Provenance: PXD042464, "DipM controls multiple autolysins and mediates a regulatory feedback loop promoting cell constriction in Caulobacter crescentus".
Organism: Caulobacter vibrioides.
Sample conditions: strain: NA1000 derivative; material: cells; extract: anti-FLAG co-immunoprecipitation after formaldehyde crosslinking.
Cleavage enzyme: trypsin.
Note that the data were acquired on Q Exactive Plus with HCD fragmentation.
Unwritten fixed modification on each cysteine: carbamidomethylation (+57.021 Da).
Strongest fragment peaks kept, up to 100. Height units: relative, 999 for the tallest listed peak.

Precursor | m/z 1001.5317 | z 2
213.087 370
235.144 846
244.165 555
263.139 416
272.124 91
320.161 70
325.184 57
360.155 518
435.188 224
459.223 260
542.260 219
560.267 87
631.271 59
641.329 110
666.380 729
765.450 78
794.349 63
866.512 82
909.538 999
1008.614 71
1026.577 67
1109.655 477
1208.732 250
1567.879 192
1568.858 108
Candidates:
1. YVGDPDFVTVPVAGLLDPK (0.90)
Mods: none
Elemental formula: C94H144N20O28
Monoisotopic mass: 2001.0459 Da
Intensity explained: 77%
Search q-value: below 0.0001
Observed mass: 2001.049 Da
Annotated peaks: 909.54: y9, 235.14: a2, 244.17: y2, 360.16: int PDF, 1109.66: y11, 263.14: b2, 213.09: int DP, 459.22: int PDFV, 1208.73: y12, 435.19: b4, 1567.88: y15, 272.12: int VGD, 1008.61: y10, 320.16: b3, 794.35: b7